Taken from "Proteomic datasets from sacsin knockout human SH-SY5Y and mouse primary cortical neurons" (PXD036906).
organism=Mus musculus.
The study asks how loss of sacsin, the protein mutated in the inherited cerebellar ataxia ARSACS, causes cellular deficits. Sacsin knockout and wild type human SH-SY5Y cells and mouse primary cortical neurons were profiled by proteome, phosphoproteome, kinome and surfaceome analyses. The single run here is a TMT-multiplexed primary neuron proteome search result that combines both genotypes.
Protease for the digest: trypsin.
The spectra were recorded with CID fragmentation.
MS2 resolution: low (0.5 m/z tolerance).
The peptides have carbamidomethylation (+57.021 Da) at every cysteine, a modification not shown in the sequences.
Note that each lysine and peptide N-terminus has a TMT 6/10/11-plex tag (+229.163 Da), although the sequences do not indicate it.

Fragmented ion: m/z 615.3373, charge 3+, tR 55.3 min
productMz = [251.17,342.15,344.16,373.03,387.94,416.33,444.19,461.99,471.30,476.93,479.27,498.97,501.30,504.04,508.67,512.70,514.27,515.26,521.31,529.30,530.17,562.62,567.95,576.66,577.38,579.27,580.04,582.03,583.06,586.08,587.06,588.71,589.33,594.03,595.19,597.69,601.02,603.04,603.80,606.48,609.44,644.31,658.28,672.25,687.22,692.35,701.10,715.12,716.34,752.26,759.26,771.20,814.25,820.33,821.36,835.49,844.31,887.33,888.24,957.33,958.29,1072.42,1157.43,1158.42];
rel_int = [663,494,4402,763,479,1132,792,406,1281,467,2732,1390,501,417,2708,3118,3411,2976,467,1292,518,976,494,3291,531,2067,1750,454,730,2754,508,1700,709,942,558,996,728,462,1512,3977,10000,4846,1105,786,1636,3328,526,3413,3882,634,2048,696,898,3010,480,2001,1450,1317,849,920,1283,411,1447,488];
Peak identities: [(416.33, "y3 +LQR"), (529.30, "y4 +L"), (692.35, "y5 +Y"), (820.33, "y6 +Q"), (957.33, "y7 +H"), (479.27, "y7(2+)"), (1157.43, "y9 +SI"), (579.27, "y9(2+)"), (672.25, "y11(2+) +AD"), (501.30, "b2 +RD"), (251.17, "b2(2+)"), (687.22, "b4 +AD"), (344.16, "b4(2+)"), (887.33, "b6 +SI"), (444.19, "b6(2+)"), (512.70, "b7(2+) +H"), (576.66, "b8(2+) +Q"), (658.28, "b9(2+) +Y"), (715.12, "b10(2+) +L"), (771.20, "b11(2+) +L"), (835.49, "b12(2+) +Q"), (609.44, "prec-H2O(3+)"), (530.17, "y4 13C"), (821.36, "y6 13C"), (888.24, "b6 13C"), (1158.42, "y9 13C")]
Candidate peptides: {"RDADSIHQYLLQR": "confident"}
Monoisotopic mass: 1842.9903 Da | Cleavages seen: 9 of 12 | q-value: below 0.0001 | Order not fixed by the main ion series: R1-D2, A3-D4, S5-I6